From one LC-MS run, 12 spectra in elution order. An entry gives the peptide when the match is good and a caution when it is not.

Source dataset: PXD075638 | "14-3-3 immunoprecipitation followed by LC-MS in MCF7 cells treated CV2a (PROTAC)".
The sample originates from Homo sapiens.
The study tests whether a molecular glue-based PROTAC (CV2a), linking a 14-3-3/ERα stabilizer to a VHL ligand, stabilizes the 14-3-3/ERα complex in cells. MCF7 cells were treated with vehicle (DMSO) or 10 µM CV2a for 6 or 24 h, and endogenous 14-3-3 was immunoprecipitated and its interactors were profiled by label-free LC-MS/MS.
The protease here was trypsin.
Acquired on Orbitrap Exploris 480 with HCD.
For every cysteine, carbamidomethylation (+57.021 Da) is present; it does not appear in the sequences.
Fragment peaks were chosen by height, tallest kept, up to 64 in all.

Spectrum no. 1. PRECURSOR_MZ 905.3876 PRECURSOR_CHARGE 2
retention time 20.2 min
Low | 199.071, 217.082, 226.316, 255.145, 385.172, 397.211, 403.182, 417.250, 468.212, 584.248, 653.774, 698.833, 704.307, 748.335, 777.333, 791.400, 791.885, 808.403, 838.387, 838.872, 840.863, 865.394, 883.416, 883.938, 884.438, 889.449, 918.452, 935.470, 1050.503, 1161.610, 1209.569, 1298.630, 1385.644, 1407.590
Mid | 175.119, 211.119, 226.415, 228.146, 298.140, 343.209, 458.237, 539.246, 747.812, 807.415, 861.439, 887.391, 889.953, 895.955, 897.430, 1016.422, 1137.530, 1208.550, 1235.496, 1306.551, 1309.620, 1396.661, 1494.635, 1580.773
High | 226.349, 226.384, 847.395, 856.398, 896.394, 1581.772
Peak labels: {"175.12": "y1", "199.07": "b2-18", "217.08": "b2", "298.14": "b3-18", "385.17": "b4-18", "403.18": "b4", "417.25": "y3", "584.25": "y4", "653.77": "y11^2+", "698.83": "y13-98^2+", "704.31": "y12^2+", "747.81": "y13^2+", "777.33": "b8", "791.89": "y15-98^2+", "807.42": "y7-98", "840.86": "y15^2+", "856.40": "precursor-98^2+", "887.39": "b9-18", "896.39": "precursor-18^2+", "935.47": "y8-98", "1016.42": "y8-17", "1050.50": "y9-98", "1137.53": "y10-98", "1208.55": "y11-98", "1235.50": "y10", "1306.55": "y11", "1309.62": "y12-98", "1396.66": "y13-98", "1407.59": "y12", "1494.64": "y13"}
ID: ESVSTASDQPSHS[Phospho]LER (80%); else ESVSTASDQPS[Phospho]HSLER (15%)
Protein match: Partitioning defective 3 homolog (PARD3, Q8TEW0)
Organism: Homo sapiens
Precursor neutral mass: 1808.761 Da

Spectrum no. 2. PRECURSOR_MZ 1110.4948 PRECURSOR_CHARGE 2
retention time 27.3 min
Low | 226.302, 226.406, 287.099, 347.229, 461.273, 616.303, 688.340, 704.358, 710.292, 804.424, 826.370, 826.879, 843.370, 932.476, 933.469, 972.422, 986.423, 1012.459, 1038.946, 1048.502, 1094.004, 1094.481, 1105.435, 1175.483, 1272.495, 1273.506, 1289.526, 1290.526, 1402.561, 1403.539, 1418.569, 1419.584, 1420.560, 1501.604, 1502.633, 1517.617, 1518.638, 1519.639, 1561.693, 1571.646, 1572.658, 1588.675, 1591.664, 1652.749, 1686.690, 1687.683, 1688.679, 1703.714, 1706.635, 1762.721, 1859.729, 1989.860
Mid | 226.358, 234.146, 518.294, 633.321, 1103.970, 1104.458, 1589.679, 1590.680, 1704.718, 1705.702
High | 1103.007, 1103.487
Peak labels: {"234.15": "y2", "347.23": "y3", "461.27": "y4", "518.29": "y5", "633.32": "y6", "704.36": "y7", "932.48": "y9"}
ID: QAQQDRDEMADEVAN[Deamidated]GNLSK (45%); else QAQQ[Deamidated]DRDEMADEVANGNLSK (10%); else QAQ[Deamidated]QDRDEMADEVANGNLSK (10%); else none of these (35%)
Precursor neutral mass: 2218.975 Da

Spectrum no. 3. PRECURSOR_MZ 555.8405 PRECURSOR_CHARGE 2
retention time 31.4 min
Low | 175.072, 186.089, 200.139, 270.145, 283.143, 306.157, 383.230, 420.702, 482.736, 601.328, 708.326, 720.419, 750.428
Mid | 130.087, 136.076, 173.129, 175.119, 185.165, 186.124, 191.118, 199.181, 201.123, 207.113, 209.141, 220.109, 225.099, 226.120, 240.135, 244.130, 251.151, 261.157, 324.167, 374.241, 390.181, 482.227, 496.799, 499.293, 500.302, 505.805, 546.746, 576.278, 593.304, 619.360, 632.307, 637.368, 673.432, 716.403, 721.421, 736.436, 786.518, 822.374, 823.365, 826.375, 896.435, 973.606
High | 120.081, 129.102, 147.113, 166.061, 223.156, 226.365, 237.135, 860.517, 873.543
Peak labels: {"129.10": "y1-18", "130.09": "y1-17", "147.11": "y1", "209.14": "a2", "237.14": "b2", "244.13": "y2-17", "261.16": "y2", "306.16": "b3-18", "324.17": "b3", "374.24": "y3", "496.80": "y9-18^2+", "505.81": "y9^2+", "619.36": "b6-18", "637.37": "b6", "673.43": "y6", "736.44": "b7", "786.52": "y7", "873.54": "y8"}
ID: VHSLSLVLNK as its M+1 isotope (99%)
Modifications: none
Bond coverage: 8 of 9
Protein match: Intermembrane lipid transfer protein VPS13D (VPS13D, Q5THJ4)
Organism: Homo sapiens
Precursor neutral mass: 1109.666 Da (M+1 peak)

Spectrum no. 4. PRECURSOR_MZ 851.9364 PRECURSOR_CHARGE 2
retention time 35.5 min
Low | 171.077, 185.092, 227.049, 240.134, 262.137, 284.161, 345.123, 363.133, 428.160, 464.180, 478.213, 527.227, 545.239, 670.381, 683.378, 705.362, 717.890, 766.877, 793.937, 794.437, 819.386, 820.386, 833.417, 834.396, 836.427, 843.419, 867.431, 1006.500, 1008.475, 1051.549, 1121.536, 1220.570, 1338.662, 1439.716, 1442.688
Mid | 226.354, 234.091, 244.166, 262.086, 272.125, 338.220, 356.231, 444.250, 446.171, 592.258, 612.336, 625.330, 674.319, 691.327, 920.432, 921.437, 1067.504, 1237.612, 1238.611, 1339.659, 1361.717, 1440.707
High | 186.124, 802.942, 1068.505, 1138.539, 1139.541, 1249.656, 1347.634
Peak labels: {"244.17": "y2", "338.22": "b4-18", "356.23": "b4", "625.33": "y13-98^2+", "674.32": "y13^2+", "717.89": "y15-98^2+", "766.88": "y15^2+", "802.94": "precursor-98^2+", "836.43": "y7", "843.42": "precursor-17^2+", "867.43": "b10", "921.44": "b11-17", "1008.48": "y9", "1051.55": "b12", "1249.66": "y13-98", "1347.63": "y13", "1361.72": "b15-98"}
ID: GLGKPGGQGDAIQLS[Phospho]PK (65%); else none of these (35%)
Precursor neutral mass: 1701.858 Da

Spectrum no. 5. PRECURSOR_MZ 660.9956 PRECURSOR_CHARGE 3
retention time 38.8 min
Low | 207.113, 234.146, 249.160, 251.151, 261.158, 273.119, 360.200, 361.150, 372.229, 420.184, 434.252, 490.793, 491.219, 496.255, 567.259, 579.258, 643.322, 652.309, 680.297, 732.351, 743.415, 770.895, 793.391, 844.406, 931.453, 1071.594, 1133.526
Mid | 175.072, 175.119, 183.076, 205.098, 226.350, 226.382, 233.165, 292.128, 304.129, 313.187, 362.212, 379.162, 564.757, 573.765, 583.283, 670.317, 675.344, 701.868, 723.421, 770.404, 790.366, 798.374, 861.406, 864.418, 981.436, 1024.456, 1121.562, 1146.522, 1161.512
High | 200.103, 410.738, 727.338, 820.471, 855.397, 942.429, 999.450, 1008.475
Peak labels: {"175.12": "y1", "362.21": "y7^2+", "410.74": "y8^2+", "496.26": "y5-17", "579.26": "b6", "652.31": "a7", "680.30": "b7", "701.87": "y13^2+", "723.42": "y7", "770.40": "y14^2+", "793.39": "b8", "820.47": "y8", "855.40": "b17^2+", "864.42": "b9", "1024.46": "b10", "1161.51": "b11"}
ID: SN[Ammonia-loss]GSLHTLACHPPLSPGPR (70%); else none of these (30%)
Precursor neutral mass: 1979.965 Da

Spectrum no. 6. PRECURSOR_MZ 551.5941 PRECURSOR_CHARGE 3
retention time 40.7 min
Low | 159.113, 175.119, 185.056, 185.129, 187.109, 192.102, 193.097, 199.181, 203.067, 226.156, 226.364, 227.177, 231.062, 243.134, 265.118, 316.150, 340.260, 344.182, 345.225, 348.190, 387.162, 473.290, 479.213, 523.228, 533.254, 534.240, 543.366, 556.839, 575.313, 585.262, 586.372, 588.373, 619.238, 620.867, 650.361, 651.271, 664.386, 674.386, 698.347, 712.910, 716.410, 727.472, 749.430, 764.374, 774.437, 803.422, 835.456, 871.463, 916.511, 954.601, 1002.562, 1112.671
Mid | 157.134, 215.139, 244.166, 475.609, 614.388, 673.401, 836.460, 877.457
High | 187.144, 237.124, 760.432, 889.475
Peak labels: {"159.11": "y3^2+", "588.37": "y6", "619.24": "b5", "774.44": "y8"}
ID: MQTEEVCDASAIVAK as its M+1 isotope (25%); else none of these (75%)
Precursor neutral mass: 1651.760 Da (M+1 peak)

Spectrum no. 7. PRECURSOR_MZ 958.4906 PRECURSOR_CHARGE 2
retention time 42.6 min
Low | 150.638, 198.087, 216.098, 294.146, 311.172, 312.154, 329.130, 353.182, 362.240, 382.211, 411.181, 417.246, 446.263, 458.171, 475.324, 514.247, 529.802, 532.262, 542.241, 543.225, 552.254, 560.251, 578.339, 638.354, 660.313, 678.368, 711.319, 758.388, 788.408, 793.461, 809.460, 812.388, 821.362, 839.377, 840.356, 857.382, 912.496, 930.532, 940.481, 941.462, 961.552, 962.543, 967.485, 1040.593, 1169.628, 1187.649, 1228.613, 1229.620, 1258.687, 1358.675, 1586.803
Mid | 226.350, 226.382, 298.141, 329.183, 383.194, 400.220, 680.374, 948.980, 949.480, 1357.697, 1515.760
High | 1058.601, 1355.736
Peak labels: {"198.09": "b2-18", "216.10": "b2", "298.14": "PAE internal", "311.17": "b3-18", "312.15": "b3-17", "329.13": "ACP internal", "329.18": "b3", "382.21": "b4-18", "383.19": "b4-17", "400.22": "b4", "446.26": "y4", "458.17": "CPAE internal", "529.80": "y10^2+", "542.24": "b5-18", "543.23": "b5-17", "560.25": "b5", "678.37": "y13^2+", "680.37": "y6", "711.32": "b7-17", "758.39": "y14^2+", "793.46": "y7", "839.38": "b8-18", "840.36": "b8-17", "857.38": "b8", "948.98": "precursor-18^2+", "949.48": "precursor-17^2+", "961.55": "y9", "1040.59": "y10-18", "1058.60": "y10", "1169.63": "y11-18", "1187.65": "y11", "1258.69": "y12", "1355.74": "y13", "1515.76": "y14", "1586.80": "y15"}
ID: QSLACPAEPPALPHGLEK as its M+1 isotope (99%)
Modifications: only the fixed ones
Bond coverage: 11 of 17
Protein match: Protein Shroom2 (SHROOM2, Q13796)
Organism: Homo sapiens
Precursor neutral mass: 1914.967 Da (M+1 peak)

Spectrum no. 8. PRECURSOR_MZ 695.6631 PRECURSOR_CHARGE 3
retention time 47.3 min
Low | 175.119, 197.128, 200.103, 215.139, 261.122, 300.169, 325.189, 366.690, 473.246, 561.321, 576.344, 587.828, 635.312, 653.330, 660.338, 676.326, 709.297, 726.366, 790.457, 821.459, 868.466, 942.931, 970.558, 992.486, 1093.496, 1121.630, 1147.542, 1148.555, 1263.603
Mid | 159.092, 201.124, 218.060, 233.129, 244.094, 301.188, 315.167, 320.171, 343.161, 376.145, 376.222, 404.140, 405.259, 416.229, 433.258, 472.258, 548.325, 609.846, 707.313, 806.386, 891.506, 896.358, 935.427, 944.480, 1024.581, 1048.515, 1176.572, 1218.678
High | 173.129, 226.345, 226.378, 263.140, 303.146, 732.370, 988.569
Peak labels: {"173.13": "a2", "175.12": "y1", "201.12": "b2", "366.69": "y6^2+", "635.31": "y5", "732.37": "y6", "942.93": "y16^2+", "992.49": "y8", "1093.50": "b10", "1176.57": "y10", "1263.60": "y11"}
ID: SLSYSFHSPSPYPYPAER (90%)
Modifications: none
Error: +1.7 ppm
Bond coverage: 7 of 17
Protein match: Tyrosine-protein phosphatase non-receptor type 21 (PTPN21, Q16825)
Organism: Homo sapiens
Precursor neutral mass: 2083.967 Da
Specificity: one end was not made by the enzyme

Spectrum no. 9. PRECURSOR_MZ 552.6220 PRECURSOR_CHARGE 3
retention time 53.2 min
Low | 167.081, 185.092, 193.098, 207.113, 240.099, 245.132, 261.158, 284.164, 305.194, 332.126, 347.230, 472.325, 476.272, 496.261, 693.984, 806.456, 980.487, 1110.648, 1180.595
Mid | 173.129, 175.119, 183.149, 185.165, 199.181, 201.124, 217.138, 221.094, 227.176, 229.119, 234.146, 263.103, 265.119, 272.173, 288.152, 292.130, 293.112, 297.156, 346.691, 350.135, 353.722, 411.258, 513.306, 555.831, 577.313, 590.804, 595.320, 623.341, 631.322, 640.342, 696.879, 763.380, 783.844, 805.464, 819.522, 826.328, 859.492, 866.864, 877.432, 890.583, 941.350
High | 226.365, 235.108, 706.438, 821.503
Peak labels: {"235.11": "a2", "261.16": "y2", "263.10": "b2", "590.80": "y10^2+", "631.32": "y11-18^2+", "640.34": "y11^2+", "696.88": "y12^2+", "877.43": "b8", "980.49": "y8", "1180.60": "y10"}
ID: DFLVSISDRYPTNK as its M+1 isotope (80%); else none of these (20%)
Precursor neutral mass: 1654.844 Da (M+1 peak)

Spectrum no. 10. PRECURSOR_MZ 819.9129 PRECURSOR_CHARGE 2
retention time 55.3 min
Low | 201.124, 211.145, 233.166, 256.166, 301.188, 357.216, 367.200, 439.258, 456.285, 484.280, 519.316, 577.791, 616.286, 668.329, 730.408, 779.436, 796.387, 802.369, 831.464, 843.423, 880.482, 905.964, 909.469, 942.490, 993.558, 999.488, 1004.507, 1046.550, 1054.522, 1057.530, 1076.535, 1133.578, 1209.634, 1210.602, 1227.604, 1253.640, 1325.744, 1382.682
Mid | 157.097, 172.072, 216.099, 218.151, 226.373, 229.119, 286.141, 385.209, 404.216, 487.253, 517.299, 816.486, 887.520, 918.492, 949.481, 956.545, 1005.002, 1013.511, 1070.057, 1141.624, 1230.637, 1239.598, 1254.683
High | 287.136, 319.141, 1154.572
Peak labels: {"216.10": "b2", "287.14": "b3", "519.32": "y5", "668.33": "y13-17^2+", "816.49": "y8", "887.52": "y9", "956.55": "y10-98", "1054.52": "y10", "1141.62": "y12-98", "1239.60": "y12", "1325.74": "y14-98"}
ID: SQALGQS[Phospho]APSLTASLK (90%)
Modifications: phosphorylation on S7
Error: +5.3 ppm
Bond coverage: 7 of 15
Protein match: Microtubule-associated serine/threonine-protein kinase 4 (MAST4, O15021)
Organism: Homo sapiens
Precursor neutral mass: 1637.811 Da

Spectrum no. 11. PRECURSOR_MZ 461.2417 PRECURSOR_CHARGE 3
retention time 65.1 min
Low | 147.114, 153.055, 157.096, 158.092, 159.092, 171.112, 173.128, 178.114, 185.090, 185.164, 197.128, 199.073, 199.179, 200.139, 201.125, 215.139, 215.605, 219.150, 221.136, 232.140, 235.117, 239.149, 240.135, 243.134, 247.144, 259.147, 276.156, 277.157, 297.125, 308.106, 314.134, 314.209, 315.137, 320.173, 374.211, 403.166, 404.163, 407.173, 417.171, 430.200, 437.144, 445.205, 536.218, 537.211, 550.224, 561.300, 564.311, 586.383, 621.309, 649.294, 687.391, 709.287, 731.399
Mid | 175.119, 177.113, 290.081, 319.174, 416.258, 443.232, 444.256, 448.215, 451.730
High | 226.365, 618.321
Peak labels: {"158.09": "y1-17", "175.12": "y1", "215.61": "y4-18^2+", "219.15": "a2", "232.14": "y2", "247.14": "b2", "319.17": "y3", "403.17": "CEL internal", "407.17": "b3", "430.20": "y4-18", "448.22": "y4", "536.22": "b4", "561.30": "y5", "618.32": "y6", "621.31": "a5", "649.29": "b5", "731.40": "y7"}
ID: VFCELLGLESGR as its M+2 isotope (99%)
Modifications: only the fixed ones
Bond coverage: 10 of 11
Protein match: Unconventional myosin-Vc (MYO5C, Q9NQX4)
Organism: Homo sapiens
Precursor neutral mass: 1380.703 Da (M+2 peak)

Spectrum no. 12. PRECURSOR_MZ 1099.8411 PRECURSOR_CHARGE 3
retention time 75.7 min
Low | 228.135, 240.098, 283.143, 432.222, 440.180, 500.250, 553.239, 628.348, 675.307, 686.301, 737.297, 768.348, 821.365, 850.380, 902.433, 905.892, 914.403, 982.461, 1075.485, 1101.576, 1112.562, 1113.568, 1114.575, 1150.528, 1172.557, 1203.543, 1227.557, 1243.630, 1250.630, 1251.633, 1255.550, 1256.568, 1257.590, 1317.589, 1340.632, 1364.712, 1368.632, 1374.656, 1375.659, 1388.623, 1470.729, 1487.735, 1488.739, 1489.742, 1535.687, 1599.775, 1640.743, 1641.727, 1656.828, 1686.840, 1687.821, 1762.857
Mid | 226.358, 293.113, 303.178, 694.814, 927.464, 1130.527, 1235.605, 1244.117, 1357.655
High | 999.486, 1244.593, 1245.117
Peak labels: {"228.14": "LN internal", "293.11": "YE internal", "303.18": "y2", "432.22": "y3", "440.18": "FYE internal", "500.25": "y8^2+", "675.31": "y5", "686.30": "b12-17^2+", "694.81": "b12^2+", "768.35": "b13^2+", "902.43": "y7", "905.89": "b15-17^2+", "914.40": "b15^2+", "982.46": "y8-17", "999.49": "y8", "1075.49": "b9", "1130.53": "y9", "1203.54": "b10", "1227.56": "y10-17", "1317.59": "b11", "1340.63": "y11-17", "1357.66": "y11", "1388.62": "b12", "1470.73": "y12", "1535.69": "b13", "1599.78": "y13", "1762.86": "y14"}
ID: ADNNFNK[Methyl]EQQNAFYEILNMPNLNEEQR (35%); else AD[Methyl]NNFNKEQQNAFYEILNMPNLNEEQR (30%); else ADNNFNKE[Methyl]QQNAFYEILNMPNLNEEQR (20%); else none of these (15%)
Protein match: Immunoglobulin G-binding protein A (spa, P38507)
Organism: Staphylococcus aureus
Precursor neutral mass: 3296.501 Da